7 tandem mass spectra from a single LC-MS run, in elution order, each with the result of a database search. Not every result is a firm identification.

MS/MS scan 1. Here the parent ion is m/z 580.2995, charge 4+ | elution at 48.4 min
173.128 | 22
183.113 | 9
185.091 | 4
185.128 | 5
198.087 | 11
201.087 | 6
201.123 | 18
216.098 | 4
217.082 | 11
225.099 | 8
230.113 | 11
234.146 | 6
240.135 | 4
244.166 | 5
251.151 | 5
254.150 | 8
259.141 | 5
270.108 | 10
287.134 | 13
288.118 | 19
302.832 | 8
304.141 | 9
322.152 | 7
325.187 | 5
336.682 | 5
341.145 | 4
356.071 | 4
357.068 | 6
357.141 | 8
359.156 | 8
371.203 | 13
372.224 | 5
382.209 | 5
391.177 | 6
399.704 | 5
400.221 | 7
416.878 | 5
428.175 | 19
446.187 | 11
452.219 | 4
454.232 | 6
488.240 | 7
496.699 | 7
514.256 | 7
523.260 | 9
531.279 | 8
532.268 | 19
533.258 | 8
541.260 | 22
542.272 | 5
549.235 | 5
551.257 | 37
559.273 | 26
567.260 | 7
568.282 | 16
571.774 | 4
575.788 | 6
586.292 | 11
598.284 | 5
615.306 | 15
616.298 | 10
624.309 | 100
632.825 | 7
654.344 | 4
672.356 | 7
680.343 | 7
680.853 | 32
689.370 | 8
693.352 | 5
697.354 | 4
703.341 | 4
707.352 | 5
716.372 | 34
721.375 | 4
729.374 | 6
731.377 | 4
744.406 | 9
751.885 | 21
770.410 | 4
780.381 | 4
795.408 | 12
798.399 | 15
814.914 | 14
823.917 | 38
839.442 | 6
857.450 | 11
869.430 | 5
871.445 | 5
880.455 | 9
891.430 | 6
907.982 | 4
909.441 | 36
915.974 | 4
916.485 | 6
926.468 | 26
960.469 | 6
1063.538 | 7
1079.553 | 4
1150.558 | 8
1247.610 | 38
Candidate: LSASEALGSAALPSHS[-18.0106]SAISQHSK [65%]; alternatively LSASEALGSAALPSHSS[-18.0106]AISQHSK [20%]; alternatively another sequence or form [15%]
Measured neutral mass: 2317.169 Da
Annotation under the best match: y2 234.15 | y3 371.20 | y5 586.29 | y7 770.41 | y8 857.45 | y9 926.47 | y10 1063.54 | y10 2+ 532.27 | y11 1150.56 | y11 2+ 575.79 | y12 1247.61 | y12 2+ 624.31 | y13 2+ 680.85 | y13 3+ 454.23 | y14 2+ 716.37 | y15 2+ 751.89 | y16 2+ 795.41 | y17 2+ 823.92 | y18 2+ 880.46 | y19 2+ 915.97 | b2 201.12 | b5 488.24 | b6 559.27 | b7 672.36 | b8 729.37 | b16 2+ 731.38 | y5-H2O 568.28 | y8-H2O 839.44 | y9-NH3 909.44 | y10-H2O 2+ 523.26 | y11-NH3 2+ 567.26 | y12-H2O 2+ 615.31 | y14-H2O 2+ 707.35 | y17-H2O 2+ 814.91 | y18-H2O 2+ 871.45 | b2-H2O 183.11 | b3-H2O 254.15 | b6-H2O 541.26 | b7-H2O 654.34 | b9-H2O 798.40 | b10-H2O 869.43 | a2 173.13 | a3 244.17 | a6 531.28 | internal PS 185.09 | internal AL 185.13 | internal SQ-H2O 198.09 | internal EA 201.09 | internal SQ 216.10 | internal SE 217.08 | internal SH 225.10 | internal SAA 230.11 | internal ASE-H2O 270.11 | internal GSAA 287.13 | internal ASE 288.12 | internal PSH-H2O 304.14 | internal PSH 322.15 | internal ASEA 359.16 | internal AISQ 400.22

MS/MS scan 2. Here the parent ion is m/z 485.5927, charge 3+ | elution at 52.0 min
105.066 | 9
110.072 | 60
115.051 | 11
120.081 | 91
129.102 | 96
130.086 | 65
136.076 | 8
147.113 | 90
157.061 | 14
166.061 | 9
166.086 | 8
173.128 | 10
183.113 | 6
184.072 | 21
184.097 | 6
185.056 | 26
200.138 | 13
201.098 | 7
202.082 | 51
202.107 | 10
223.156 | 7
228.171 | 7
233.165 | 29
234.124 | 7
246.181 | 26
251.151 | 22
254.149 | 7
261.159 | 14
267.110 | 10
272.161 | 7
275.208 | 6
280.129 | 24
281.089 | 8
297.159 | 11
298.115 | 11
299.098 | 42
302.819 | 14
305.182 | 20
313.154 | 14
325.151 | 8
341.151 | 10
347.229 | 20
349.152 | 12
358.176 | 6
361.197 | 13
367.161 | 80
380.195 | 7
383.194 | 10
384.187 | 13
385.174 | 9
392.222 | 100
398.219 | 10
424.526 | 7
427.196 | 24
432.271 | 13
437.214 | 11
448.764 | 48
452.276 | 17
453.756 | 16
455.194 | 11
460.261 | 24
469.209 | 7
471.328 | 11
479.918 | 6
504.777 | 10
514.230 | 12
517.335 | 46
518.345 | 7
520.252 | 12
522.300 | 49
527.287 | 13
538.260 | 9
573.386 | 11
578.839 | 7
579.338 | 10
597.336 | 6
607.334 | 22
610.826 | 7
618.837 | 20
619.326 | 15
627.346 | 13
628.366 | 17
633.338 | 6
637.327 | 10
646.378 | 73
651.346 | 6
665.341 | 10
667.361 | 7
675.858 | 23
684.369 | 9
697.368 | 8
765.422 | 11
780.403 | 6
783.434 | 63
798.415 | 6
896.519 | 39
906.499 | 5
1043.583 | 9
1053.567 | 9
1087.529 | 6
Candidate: SNN[-17.0265]IFLHEGLTVK [90%]
Modifications: ammonia loss on N3
Measured neutral mass: 1453.756 Da
Annotation: y1 147.11 | y2 246.18 | y3 347.23 | y5 517.34 | y6 646.38 | y7 783.43 | y7 2+ 392.22 | y8 896.52 | y8 2+ 448.76 | y9 1043.58 | y9 2+ 522.30 | y10 2+ 578.84 | y11 2+ 627.35 | y12 2+ 684.37 | b2 202.08 | b3 299.10 | y1-H2O 129.10 | y1-NH3 130.09 | y2-H2O 228.17 | y6-H2O 628.37 | y7-H2O 765.42 | y11-NH3 2+ 618.84 | y12-NH3 2+ 675.86 | b2-H2O 184.07 | b2-NH3 185.06 | b3-H2O 281.09 | precursor-NH3 3+ 479.92 | internal LH-CO 223.16 | internal IF-CO 233.17 | internal LH 251.15 | internal GLT-H2O 254.15 | internal IF 261.16 | internal HE 267.11 | internal GLT 272.16 | internal NN[-17.0265]I 325.15 | internal N[-17.0265]IF 358.18 | internal LHE 380.20 | internal FLH 398.22 | internal LHEG 437.21 | H immonium 110.07 | F immonium 120.08

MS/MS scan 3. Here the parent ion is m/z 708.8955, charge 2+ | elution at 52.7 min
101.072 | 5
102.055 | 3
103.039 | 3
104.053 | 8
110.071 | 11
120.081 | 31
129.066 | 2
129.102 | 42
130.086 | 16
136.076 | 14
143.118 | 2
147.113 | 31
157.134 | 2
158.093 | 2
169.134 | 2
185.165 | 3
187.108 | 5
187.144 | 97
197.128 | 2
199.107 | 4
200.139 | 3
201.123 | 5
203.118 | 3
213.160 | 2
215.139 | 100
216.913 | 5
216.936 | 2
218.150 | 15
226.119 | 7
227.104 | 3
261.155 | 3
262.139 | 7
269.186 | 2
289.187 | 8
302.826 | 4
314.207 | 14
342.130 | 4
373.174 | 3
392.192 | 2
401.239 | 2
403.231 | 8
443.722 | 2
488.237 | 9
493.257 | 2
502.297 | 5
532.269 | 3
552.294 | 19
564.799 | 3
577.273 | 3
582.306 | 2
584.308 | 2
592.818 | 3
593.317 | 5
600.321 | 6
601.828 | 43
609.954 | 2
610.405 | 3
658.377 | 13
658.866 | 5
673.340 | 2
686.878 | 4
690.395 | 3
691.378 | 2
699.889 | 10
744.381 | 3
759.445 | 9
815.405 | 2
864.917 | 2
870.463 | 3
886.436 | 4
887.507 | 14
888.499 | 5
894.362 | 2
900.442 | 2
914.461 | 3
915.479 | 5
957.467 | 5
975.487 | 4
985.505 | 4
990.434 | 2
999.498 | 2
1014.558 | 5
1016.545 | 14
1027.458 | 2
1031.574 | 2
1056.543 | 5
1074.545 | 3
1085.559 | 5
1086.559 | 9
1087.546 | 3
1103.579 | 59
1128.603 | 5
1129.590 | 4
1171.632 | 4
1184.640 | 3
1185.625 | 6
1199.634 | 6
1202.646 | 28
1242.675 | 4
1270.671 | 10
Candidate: TLVSEQTRVNAAK [99%]
Modifications: none
Measured neutral mass: 1415.776 Da
Annotation: y1 147.11 | y2 218.15 | y3 289.19 | y4 403.23 | y5 502.30 | y7 759.45 | y8 887.51 | y9 1016.55 | y10 1103.58 | y10 2+ 552.29 | y11 1202.65 | y11 2+ 601.83 | y12 2+ 658.38 | b2 215.14 | b3 314.21 | b4 401.24 | b8 915.48 | b9 1014.56 | b10 1128.60 | b10 2+ 564.80 | b11 1199.63 | b11 2+ 600.32 | b12 1270.67 | y1-H2O 129.10 | y1-NH3 130.09 | y2-H2O 200.14 | y2-NH3 201.12 | y10-H2O 1085.56 | y10-NH3 1086.56 | y11-H2O 1184.64 | y11-NH3 1185.63 | y11-H2O 2+ 592.82 | y11-NH3 2+ 593.32 | b2-H2O 197.13 | a2 187.14 | a12 1242.68 | precursor-H2O 2+ 699.89 | internal LV-CO 185.17 | internal VS 187.11 | internal LV 213.16 | Q immonium 101.07 | E immonium 102.06

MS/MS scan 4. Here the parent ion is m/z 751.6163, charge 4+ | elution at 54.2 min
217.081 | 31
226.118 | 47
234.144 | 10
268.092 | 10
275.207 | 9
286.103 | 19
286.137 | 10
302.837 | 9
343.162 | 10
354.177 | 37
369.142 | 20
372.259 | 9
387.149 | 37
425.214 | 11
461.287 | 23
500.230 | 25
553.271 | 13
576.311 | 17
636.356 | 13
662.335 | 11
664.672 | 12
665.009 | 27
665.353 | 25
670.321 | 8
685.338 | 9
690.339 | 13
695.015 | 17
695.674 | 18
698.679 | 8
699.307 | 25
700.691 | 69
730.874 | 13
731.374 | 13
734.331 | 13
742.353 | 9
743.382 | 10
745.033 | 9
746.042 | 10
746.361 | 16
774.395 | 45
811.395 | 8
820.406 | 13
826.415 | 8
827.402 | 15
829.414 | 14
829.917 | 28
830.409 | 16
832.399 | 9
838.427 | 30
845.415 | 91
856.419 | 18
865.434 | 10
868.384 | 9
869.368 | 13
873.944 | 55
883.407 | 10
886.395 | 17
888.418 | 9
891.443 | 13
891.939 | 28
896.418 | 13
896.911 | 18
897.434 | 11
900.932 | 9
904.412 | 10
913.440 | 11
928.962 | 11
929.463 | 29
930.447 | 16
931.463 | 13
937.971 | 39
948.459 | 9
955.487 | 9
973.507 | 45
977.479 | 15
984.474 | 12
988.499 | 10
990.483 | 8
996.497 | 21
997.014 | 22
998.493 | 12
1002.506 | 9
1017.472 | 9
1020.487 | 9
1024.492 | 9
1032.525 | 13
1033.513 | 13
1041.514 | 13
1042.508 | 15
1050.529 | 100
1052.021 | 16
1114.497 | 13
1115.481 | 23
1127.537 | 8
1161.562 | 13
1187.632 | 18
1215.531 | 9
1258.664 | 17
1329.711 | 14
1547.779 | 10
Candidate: N[+0.9840]TSTINNGTPQQAQSMAATIKPGDDWKK [95%]
Modifications: deamidation on N1
Measured neutral mass: 3002.436 Da
Annotation: y2 275.21 | y3 461.29 | y4 576.31 | y7 845.42 | y8 973.51 | y10 1187.63 | y11 1258.66 | y12 1329.71 | y12 2+ 665.35 | y13 2+ 730.87 | y14 1547.78 | y14 2+ 774.40 | y15 2+ 838.43 | y16 2+ 873.94 | y17 2+ 937.97 | y19 2+ 1050.53 | y19 3+ 700.69 | y23 3+ 829.41 | b2 217.08 | b9 904.41 | y7-H2O 827.40 | y8-H2O 955.49 | y15-NH3 2+ 829.92 | y16-NH3 2+ 865.43 | y17-H2O 2+ 928.96 | y17-NH3 2+ 929.46 | y19-H2O 2+ 1041.51 | b3-H2O 286.10 | b4-H2O 387.15 | b5-H2O 500.23 | b9-H2O 886.40 | internal PQ 226.12 | internal PQQ 354.18 | internal PQQA 425.21 | internal PQQAQ 553.27 | internal PGDDWK 699.31 | y13 2+ 13C 731.37

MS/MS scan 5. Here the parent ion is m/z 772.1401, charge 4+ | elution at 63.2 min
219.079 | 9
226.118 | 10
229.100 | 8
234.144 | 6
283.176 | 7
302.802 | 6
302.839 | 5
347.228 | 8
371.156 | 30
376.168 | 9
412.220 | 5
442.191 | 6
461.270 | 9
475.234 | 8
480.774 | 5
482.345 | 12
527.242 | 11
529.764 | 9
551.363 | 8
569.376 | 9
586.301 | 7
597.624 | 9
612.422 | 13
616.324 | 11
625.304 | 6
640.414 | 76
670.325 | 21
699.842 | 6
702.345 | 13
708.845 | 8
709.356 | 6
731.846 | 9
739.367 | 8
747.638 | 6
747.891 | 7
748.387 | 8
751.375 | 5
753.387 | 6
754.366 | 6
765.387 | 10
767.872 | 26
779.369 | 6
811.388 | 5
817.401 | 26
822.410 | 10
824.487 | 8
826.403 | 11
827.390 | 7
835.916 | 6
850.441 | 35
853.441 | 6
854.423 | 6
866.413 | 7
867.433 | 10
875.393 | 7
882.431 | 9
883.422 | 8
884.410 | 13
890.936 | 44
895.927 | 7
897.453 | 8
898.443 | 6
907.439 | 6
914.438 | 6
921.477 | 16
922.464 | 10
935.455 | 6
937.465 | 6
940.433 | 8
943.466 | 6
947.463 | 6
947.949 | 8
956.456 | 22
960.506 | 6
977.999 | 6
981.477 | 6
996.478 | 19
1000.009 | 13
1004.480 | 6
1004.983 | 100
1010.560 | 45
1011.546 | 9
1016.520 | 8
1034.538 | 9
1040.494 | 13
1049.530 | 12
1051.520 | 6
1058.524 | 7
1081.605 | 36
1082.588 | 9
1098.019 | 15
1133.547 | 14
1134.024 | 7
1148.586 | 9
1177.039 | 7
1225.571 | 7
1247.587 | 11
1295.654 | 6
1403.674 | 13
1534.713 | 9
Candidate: LKNRHS[+79.9663]LEISSALNM[+15.9949]FNIAPHGPDISK [90%]
Modifications: phosphorylation on S6 and oxidation on M15
Measured neutral mass: 3084.531 Da
Annotation: y2 234.14 | y3 347.23 | y6 616.32 | y7 753.39 | y8 850.44 | y9 921.48 | y11 1148.59 | y12 1295.65 | b8 1058.52 | b8 2+ 529.76 | b9 2+ 586.30 | b12 2+ 708.85 | b13 2+ 765.39 | b14 2+ 822.41 | b15 2+ 895.93 | b15 3+ 597.62 | y15-H2O 2+ 826.40 | b8-H2O 1040.49 | b8-H3PO4 2+ 480.77 | b12-H2O 2+ 699.84 | precursor-H3PO4 4+ 747.64 | precursor-NH3 4+ 767.87 | precursor-H3PO4 4+ 13C 747.89

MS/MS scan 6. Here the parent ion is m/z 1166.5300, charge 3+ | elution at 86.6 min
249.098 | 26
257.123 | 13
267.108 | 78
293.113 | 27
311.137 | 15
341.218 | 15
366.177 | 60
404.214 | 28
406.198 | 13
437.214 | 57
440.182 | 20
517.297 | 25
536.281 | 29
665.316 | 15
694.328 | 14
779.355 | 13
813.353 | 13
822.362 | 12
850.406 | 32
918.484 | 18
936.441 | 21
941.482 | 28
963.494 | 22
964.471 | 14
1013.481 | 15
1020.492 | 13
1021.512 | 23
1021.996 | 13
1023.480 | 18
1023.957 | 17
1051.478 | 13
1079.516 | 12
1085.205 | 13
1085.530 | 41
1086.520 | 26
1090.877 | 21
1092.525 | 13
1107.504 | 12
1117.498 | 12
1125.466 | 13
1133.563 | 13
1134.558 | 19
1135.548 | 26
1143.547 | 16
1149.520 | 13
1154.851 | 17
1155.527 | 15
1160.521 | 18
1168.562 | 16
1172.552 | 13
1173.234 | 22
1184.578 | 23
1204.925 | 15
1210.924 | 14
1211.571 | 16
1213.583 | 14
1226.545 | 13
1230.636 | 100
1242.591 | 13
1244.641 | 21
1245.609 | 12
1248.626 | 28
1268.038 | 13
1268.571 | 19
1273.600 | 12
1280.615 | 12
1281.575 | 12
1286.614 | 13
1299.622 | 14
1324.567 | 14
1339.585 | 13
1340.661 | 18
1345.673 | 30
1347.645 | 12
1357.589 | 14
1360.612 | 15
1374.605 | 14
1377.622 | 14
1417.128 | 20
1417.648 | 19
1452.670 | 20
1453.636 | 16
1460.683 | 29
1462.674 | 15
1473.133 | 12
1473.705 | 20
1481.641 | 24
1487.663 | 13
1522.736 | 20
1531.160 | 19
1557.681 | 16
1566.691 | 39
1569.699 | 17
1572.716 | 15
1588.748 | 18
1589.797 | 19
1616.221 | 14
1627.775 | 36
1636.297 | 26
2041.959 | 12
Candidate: S[+79.9663]HVAVENALGLDQQFAGLDLNSSDNQSGGSTASK [35%]; alternatively another sequence or form [65%]
Measured neutral mass: 3496.568 Da
Annotation: y8 694.33 | y10 936.44 | y11 1051.48 | y14 1339.59 | y15 1452.67 | y29 2+ 1462.67 | b19 2+ 1023.48 | b24 2+ 1281.58 | y23-NH3 2+ 1155.53 | y24-H2O 2+ 1211.57 | y32-NH3 2+ 1588.75 | b12-H2O 1268.57 | precursor-H2O 3+ 1160.52

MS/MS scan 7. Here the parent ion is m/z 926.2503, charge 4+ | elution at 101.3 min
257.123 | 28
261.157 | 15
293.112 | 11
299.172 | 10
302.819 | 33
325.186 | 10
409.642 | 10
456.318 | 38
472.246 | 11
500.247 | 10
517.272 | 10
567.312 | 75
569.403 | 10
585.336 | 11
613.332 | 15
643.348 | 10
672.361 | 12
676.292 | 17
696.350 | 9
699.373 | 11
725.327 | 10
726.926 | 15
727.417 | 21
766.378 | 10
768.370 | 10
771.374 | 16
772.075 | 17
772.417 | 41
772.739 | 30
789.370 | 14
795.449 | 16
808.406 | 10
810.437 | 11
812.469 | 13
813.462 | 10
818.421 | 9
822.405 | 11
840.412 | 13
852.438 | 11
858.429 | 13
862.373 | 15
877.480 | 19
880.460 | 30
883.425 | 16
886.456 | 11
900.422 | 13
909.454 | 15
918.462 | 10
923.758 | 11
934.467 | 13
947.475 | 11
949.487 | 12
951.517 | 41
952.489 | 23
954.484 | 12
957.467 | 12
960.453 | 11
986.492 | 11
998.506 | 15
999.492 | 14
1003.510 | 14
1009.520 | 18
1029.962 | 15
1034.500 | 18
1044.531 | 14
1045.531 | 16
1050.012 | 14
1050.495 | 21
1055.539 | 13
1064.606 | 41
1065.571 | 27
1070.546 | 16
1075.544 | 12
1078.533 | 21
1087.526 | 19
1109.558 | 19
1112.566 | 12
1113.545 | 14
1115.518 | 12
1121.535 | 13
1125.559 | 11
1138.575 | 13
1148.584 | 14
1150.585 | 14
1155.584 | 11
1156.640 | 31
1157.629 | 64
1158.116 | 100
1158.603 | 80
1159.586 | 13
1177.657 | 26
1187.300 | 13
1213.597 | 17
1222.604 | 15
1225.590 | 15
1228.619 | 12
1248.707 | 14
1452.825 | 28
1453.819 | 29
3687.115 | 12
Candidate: ANALFLLSLSSAAEPSILC[+47.9847]YHPAKPFQSQLPIVK [40%]; alternatively another sequence or form [60%]
Measured neutral mass: 3700.972 Da
Annotation: y4 456.32 | y5 569.40 | y13 2+ 726.93 | y14 2+ 795.45 | y16 2+ 952.49 | y18 2+ 1065.57 | y20 2+ 1157.63 | y20 3+ 772.08 | b3 257.12 | b5 517.27 | b21 2+ 1125.56 | b5-NH3 500.25 | b6-NH3 613.33 | b8-H2O 812.47 | b8-NH3 813.46

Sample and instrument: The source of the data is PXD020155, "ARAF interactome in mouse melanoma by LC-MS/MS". This sample is of Mus musculus origin. Proteolytic enzyme: trypsin. Mass spectrometer Q Exactive HF-X, fragmentation HCD.